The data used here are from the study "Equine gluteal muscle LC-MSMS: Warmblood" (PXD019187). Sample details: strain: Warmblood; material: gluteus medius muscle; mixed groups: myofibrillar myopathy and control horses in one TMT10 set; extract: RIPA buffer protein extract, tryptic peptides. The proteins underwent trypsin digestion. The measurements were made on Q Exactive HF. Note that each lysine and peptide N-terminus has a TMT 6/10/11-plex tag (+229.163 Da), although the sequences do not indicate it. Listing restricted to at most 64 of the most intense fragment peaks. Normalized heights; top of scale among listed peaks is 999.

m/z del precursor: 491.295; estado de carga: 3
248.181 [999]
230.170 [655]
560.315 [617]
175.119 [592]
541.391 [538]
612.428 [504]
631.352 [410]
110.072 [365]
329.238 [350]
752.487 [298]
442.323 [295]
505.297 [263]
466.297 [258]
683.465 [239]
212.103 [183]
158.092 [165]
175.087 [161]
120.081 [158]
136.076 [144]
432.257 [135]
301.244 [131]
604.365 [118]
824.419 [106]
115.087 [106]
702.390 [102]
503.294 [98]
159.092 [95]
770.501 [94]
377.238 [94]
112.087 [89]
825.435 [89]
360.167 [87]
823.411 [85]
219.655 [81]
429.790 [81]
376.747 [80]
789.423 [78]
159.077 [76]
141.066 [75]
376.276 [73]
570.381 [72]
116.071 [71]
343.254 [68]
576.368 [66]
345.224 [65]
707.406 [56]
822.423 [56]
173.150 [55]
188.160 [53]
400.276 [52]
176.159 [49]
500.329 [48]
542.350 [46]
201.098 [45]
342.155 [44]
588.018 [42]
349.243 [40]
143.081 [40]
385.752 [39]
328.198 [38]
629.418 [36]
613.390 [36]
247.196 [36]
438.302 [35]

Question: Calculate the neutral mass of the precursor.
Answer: The neutral mass is 1470.863 Da, from (m/z − 1.00728) × 3.

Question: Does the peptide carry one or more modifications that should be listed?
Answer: Nope.

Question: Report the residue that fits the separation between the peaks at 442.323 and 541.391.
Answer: Difference 99.068, in line with valine (V) (residue mass 99.068).

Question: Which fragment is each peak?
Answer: y1 +R 175.119, y3 +GL 345.224, y4 +S 432.257, y5 +A 503.294, y6 +G 560.315, y7 +A 631.352, y8 +A 702.390, y9 +S 789.423, b1 +V 329.238, b2 +L 442.323, b3 +V 541.391, b4 +A 612.428, b5 +A 683.465, b6 +S 770.501, y1-17 158.092, y3-17 328.198, b6-18 752.487, a1 301.244, AA-28 internal 115.087, AS-18 internal 141.066, AA internal 143.081, AS internal 159.077, immonium R-17 112.087, whole tag 230.170

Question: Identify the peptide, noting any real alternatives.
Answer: VLVAASAAGASGLR
Assignment confidence: 0.99

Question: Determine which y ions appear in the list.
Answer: y1, y3, y4, y5, y6, y7, y8 and y9.

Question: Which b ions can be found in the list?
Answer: b1, b2, b3, b4, b5 and b6.